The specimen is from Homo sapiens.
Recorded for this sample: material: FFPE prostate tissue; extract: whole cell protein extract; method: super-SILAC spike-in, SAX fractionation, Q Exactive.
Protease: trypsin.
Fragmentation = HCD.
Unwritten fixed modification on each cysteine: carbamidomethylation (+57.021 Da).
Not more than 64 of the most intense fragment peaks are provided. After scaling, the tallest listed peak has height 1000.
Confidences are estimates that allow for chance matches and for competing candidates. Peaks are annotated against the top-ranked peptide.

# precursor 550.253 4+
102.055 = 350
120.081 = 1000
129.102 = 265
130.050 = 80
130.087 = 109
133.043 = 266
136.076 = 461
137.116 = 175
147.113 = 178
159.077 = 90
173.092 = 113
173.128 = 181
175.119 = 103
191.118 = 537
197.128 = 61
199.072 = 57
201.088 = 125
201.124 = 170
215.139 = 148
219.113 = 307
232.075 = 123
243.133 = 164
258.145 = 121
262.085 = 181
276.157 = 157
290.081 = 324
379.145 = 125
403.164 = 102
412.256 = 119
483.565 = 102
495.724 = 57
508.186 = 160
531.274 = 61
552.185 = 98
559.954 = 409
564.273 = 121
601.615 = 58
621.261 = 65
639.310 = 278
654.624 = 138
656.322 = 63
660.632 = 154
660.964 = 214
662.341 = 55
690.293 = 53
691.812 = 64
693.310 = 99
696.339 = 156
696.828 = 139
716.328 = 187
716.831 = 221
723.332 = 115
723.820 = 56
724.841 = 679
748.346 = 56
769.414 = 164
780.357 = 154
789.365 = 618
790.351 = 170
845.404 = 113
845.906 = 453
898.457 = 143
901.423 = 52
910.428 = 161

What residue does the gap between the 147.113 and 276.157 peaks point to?
The peaks are 129.044 apart, matching glutamate (E) with residue mass 129.043.

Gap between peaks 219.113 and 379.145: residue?
The separation is 160.032, consistent with cysteine (C) with carbamidomethylation at residue mass 160.031.

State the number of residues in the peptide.
18 amino acid residues.

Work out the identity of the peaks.
147.113 y1 +K
276.157 y2 +E
662.341 y5 +EKE
639.310 y10(2+)
696.339 y11(2+) +N
724.841 y12(2+) +G
483.565 y12(3+)
789.365 y13(2+) +E
845.906 y14(2+) +L
564.273 y14(3+)
910.428 y15(2+) +E
660.632 y16(3+) +C
495.724 y16(4+)
219.113 b2 +FA
379.145 b3 +C
508.186 b4 +E
129.102 y1-H2O
130.087 y1-NH3
258.145 y2-H2O
716.328 y12-NH3(2+)
780.357 y13-H2O(2+)
901.423 y15-H2O(2+)
191.118 a2
215.139 int(EL-CO)
232.075 int(AC)
243.133 int(EL)
262.085 int(CE-CO)
290.081 int(CE)
403.164 int(CEL)
102.055 imm E
120.081 imm F
133.043 imm C(cam)
660.964 y16(3+) iso1
716.831 y12-NH3(2+) iso1

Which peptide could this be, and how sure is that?
FACELEGNSGRWEEKEEK (very high, 99%)